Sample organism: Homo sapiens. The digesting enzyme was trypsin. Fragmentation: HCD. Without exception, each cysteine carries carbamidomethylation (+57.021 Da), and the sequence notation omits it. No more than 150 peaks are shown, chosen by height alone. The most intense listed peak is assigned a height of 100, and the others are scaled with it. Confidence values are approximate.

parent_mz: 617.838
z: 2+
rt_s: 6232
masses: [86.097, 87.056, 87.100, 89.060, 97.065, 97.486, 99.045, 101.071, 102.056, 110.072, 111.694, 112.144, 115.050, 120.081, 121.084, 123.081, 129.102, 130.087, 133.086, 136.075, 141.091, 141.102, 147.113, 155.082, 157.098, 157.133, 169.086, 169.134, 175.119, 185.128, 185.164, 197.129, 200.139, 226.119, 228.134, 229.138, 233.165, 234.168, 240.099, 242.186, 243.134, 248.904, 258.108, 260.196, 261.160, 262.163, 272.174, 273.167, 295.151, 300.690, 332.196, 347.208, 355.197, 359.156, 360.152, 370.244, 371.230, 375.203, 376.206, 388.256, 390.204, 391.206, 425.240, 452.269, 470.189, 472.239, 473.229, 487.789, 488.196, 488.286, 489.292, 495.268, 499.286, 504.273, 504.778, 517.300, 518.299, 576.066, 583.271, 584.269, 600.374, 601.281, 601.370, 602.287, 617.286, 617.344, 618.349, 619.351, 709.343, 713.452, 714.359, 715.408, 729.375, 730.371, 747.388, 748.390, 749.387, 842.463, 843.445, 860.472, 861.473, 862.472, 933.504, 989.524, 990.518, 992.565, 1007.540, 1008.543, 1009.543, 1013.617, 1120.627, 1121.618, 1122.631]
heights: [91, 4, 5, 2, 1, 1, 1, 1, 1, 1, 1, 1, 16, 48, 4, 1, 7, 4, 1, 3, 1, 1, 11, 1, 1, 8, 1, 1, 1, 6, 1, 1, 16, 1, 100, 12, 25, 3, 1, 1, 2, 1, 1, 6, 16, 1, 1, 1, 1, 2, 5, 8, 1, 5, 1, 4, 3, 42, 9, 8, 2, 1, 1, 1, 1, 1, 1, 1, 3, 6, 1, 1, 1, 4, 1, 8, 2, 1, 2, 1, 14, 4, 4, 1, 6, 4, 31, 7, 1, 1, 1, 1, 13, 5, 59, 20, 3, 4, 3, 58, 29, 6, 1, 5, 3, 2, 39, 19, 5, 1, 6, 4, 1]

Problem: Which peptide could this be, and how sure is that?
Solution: [+43.0058]-ALFLETEQLK
Match confidence: 0.99
Other possibilities: none

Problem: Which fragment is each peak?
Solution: b2 = 228.134, imm. L/I = 86.097, y6 = 747.388, y7 = 860.472, imm. F = 120.081, b3 = 375.203, y8 = 1007.540, y7 iso1 = 861.473, int(LF-CO) = 233.165, y6 iso1 = 748.390, y8 iso1 = 1008.543, a2 = 200.139, b1 = 115.050, int(LF) = 261.160, y6-H2O = 729.375, b2 iso1 = 229.138, y1 = 147.113, b3 iso1 = 376.206, y3 = 388.256, y4 = 517.300, a3 = 347.208, y1-H2O = 129.102, b4 = 488.286, y2 = 260.196, y9 = 1120.627, y7 iso2 = 862.472, y8 iso2 = 1009.543, int(TEQ) = 359.156, imm. L/I iso1 = 87.100, y8-H2O = 989.524, a1 = 87.056, y8 2+ = 504.273, y1-NH3 = 130.087, y7-H2O = 842.463, imm. F iso1 = 121.084, y3-H2O = 370.244, int(LF-CO) iso1 = 234.168, y7-NH3 = 843.445, y3-NH3 = 371.230, y6 iso2 = 749.387, int(ETEQ) = 488.196, int(FLE) = 390.204, int(LE) = 243.134, y4 iso1 = 518.299, y4-H2O = 499.286, imm. Q = 101.071, y8-H2O 2+ = 495.268, int(EQ) = 258.108, int(TEQL) = 472.239, imm. E = 102.056, b4 iso1 = 489.292, int(LF) iso1 = 262.163, int(EQ-H2O) = 240.099, y8 2+ iso1 = 504.778, y2-H2O = 242.186